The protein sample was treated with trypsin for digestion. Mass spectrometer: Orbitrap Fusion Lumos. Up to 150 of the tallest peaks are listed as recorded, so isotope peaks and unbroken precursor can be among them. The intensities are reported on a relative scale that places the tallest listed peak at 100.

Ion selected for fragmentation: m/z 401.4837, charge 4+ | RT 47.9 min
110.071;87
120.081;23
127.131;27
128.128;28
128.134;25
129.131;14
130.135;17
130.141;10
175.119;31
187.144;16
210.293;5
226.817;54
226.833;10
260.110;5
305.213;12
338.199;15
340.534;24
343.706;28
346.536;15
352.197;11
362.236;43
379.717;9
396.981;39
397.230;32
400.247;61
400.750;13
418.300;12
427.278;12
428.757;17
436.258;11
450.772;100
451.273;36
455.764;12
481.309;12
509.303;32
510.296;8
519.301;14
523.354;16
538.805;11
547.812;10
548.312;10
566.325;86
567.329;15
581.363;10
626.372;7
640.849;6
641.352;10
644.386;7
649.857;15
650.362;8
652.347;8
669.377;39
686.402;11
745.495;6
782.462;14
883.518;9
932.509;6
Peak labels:
* 110.071 = imm H
* 120.081 = imm F
* 127.131 = reporter
* 128.128 = reporter
* 128.134 = reporter
* 129.131 = reporter
* 130.135 = reporter
* 130.141 = reporter
* 175.119 = y(1)
* 305.213 = intact tag
* 343.706 = y(6)^2
* 346.536 = y(9)^3
* 352.197 = b(4)^2
* 362.236 = b(1)
* 396.981 = precursor-H2O^4
* 397.230 = precursor-NH3^4
* 427.278 = y(3)-NH3
* 450.772 = y(8)^2
* 451.273 = y(8)^2 iso1
* 481.309 = a(2)
* 509.303 = b(2)
* 510.296 = y(9)-H2O^2
* 519.301 = y(9)^2
* 538.805 = y(10)-H2O^2
* 547.812 = y(10)^2
* 548.312 = y(10)^2 iso1
* 566.325 = b(3)
* 567.329 = b(3) iso1
* 669.377 = y(6)-NH3
* 686.402 = y(6)
* 782.462 = y(7)-NH3
Top candidate: (tmtpro)-GFGHTLGNALRR
Estimated probability: 0.99
Other candidates: none found
Modifications: a TMTpro tag on the N-terminus | Chemical formula: C64[13C]7H116N22[15N]2O18 | Intensity explained: 70% | Bonds covered: 6 of 11 | Order not shown by the fragments: T5-L6, G7-R11